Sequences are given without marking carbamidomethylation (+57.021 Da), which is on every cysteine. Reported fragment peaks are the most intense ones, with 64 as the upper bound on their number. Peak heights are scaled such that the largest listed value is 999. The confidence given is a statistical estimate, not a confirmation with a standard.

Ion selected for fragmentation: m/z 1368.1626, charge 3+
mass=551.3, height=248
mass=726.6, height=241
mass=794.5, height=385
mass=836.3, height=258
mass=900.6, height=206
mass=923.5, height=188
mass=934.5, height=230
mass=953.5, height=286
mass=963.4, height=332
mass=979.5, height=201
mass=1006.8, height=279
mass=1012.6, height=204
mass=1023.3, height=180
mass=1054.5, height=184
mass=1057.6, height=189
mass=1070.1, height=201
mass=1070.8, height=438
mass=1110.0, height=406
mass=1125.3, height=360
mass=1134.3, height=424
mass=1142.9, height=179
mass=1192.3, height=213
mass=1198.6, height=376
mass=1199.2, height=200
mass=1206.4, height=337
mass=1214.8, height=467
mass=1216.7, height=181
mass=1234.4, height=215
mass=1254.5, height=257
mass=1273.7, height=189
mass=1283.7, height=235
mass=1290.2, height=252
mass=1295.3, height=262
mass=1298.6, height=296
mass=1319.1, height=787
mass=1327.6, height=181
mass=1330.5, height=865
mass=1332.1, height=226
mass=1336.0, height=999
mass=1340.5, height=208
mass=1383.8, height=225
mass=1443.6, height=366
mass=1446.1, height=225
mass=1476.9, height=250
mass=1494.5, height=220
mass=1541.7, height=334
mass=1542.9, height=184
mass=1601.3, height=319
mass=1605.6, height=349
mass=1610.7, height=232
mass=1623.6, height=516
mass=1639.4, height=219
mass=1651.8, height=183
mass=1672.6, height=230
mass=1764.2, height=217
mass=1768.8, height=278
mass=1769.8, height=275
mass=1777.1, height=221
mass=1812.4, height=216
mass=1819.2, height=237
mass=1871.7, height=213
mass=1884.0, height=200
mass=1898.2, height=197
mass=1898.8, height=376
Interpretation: WELFDQHEES[Phospho]EEEENQNQEEES[Phospho]EDEEDTQSSK (prob. 0.80)
Neutral mass: 4101.466 Da
Assignments: 794.5 -> y7 | 836.3 -> b13-H3PO4++ | 900.6 -> b14-H3PO4++ | 923.5 -> y8 | 1006.8 -> b15++ | 1054.5 -> y18-H3PO4++ | 1057.6 -> a8 | 1070.8 -> b16++ | 1142.9 -> b18-H3PO4++ | 1214.8 -> b9 | 1283.7 -> b10-H3PO4 | 1336.0 -> parent-H3PO4+++ | 1494.5 -> y13-H3PO4 | 1541.7 -> b24-H3PO4++ or b12-H3PO4 | 1623.6 -> y14-H3PO4 | 1764.2 -> y28++ | 1768.8 -> b13 | 1769.8 -> b13 isotope | 1777.1 -> b27++

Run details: The sample under study is from Homo sapiens. The study identifies direct substrates of the tyrosine phosphatase SHP2 (PTPN11) by combining three phosphoproteomic experiments in SHP2-knockout HEK293 cells re-expressing wild-type or substrate-trapping (C459S/D425A) SHP2 after EGF stimulation. The experiments are pull-down of the trapping mutant complex, global phosphotyrosine profiling, and an in vitro dephosphorylation assay of vanadate-released trapped substrates. DOK1 pull-downs were used for validation. Recorded for this sample: strain: HEK293 SHP2 knockout; material: cells; genotype: SHP2 C459S/D425A substrate-trapping mutant; treatment: EGF. Digestion: trypsin. Precursors were fragmented using CID; instrument: LTQ Orbitrap Velos. The fragment scans are low resolution (about ±0.5 m/z).